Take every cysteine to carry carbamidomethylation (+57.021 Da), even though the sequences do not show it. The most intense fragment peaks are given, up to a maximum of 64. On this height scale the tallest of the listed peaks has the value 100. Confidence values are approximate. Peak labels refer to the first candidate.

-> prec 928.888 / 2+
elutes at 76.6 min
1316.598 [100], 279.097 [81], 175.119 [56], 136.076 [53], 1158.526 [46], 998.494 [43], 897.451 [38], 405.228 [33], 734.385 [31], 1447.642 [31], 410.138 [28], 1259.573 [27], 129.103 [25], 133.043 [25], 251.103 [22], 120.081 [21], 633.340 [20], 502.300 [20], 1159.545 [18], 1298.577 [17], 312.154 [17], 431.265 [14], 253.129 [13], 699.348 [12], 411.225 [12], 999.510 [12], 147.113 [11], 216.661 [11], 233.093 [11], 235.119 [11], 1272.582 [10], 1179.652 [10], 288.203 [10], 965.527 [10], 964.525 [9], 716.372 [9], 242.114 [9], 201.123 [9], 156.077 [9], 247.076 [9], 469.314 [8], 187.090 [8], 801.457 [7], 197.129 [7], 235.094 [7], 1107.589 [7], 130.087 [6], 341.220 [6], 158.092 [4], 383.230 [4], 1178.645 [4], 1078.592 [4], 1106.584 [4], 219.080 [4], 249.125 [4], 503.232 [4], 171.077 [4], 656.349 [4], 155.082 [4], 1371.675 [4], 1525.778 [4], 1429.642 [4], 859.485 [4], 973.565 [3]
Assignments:
175.12 y1 +R
288.20 y2 +L
431.27 y3 +E[Methyl]
502.30 y4 +A
633.34 y5 +M
734.39 y6 +T
897.45 y7 +Y
998.49 y8 +T
1158.53 y9 +C
1259.57 y10 +T
1316.60 y11 +G
1447.64 y12 +M
279.10 b2 +YD
410.14 b3 +M
158.09 y1-NH3
716.37 y6-H2O
1298.58 y11-H2O
1429.64 y12-H2O
251.10 a2
219.08 DM-CO internal
233.09 TM internal
247.08 DM internal
133.04 immonium C(cam)
136.08 immonium Y
Best hit: YDMMGTCTYTMAE[Methyl]LR
Probability: 90%
Molecular formula: C77H121N19O26S4; Share of listed intensity explained: 66%; Protein: Mucin-2 (Fcgbpl1, E9PVG8); Residues: 72-86; Residues the ladder does not order: Y1-D2

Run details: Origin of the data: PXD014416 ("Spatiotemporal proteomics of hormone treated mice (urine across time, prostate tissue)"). Sample origin: Mus musculus. Sample conditions: material: prostate; treatment: untreated; time: 8 weeks. Enzyme: trypsin. Mass spectrometer Q Exactive, fragmentation HCD.